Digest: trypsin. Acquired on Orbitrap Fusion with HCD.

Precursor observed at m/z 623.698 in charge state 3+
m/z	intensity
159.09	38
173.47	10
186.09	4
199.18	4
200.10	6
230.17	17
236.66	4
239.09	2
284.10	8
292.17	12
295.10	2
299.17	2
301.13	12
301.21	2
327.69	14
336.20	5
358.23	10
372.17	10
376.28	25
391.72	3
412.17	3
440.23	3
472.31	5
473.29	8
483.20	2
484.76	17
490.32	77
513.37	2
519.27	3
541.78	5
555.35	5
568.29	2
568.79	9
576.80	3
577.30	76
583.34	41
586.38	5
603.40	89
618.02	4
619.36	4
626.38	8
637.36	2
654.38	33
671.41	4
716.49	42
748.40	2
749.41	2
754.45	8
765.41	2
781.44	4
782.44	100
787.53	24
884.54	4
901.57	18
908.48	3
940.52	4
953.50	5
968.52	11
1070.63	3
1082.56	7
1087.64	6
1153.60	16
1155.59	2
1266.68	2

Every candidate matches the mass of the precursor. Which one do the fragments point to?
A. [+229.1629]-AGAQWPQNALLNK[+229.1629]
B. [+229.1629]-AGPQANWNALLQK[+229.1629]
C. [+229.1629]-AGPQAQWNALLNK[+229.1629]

[+229.1629]-AGPQAQWNALLNK[+229.1629], listed as C. Counting the matched b and y ions gives 12 for A, 5 for B and 16 for C.

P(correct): 0.99
Peak assignments: 159.09 (Imm-W) | 186.09 (internal-NA) | 200.10 (internal-QA) | 230.17 (whole tag) | 299.17 (internal-NAL) | 301.13 (internal-WN) | 301.21 (b1) | 358.23 (b2) | 372.17 (internal-WNA) | 376.28 (y1) | 472.31 (y2-H2O) | 473.29 (y2-NH3) | 490.32 (y2) | 555.35 (a4) | 583.34 (b4) | 586.38 (y3-NH3) | 603.40 (y3) | 618.02 (precursor-NH3^3+) | 626.38 (a5) | 637.36 (b5-NH3) | 654.38 (b5) | 716.49 (y4) | 754.45 (a6) | 765.41 (b6-NH3) | 782.44 (b6) | 787.53 (y5) | 884.54 (y6-NH3) | 901.57 (y6) | 940.52 (a7) | 968.52 (b7) | 1070.63 (y7-NH3) | 1082.56 (b8) | 1087.64 (y7) | 1153.60 (b9) | 1266.68 (b10)